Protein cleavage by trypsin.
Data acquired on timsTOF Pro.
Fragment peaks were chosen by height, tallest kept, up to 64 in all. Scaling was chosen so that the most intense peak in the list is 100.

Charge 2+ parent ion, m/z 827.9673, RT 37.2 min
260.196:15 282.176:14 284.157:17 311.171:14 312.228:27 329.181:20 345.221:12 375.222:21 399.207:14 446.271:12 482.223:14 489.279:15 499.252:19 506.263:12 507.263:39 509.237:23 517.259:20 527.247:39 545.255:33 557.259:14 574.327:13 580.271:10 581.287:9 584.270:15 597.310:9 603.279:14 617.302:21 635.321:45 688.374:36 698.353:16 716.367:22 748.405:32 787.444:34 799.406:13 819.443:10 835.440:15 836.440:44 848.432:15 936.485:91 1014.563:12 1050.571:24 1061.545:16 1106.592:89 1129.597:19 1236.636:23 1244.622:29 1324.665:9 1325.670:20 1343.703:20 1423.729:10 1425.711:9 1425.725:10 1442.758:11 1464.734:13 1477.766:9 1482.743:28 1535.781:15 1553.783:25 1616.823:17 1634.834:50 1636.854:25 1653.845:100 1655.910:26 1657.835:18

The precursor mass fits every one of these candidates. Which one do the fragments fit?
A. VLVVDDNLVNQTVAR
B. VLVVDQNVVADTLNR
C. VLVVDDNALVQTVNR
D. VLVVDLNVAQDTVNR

VLVVDDNLVNQTVAR, listed as A. Matching the b and y ions to the spectrum gives 11 for A, 5 for B, 7 for C and 6 for D.

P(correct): 0.90
Marked peaks: 345.22 (y3), 446.27 (y4), 574.33 (y5), 688.37 (y6), 787.44 (y7), 1014.56 (y9), 1129.60 (y10), 1244.62 (y11), 1343.70 (y12), 1442.76 (y13), 312.23 (b3), 1325.67 (y12-H2O), 1425.73 (y13-NH3), 819.44 (precursor-NH3^2)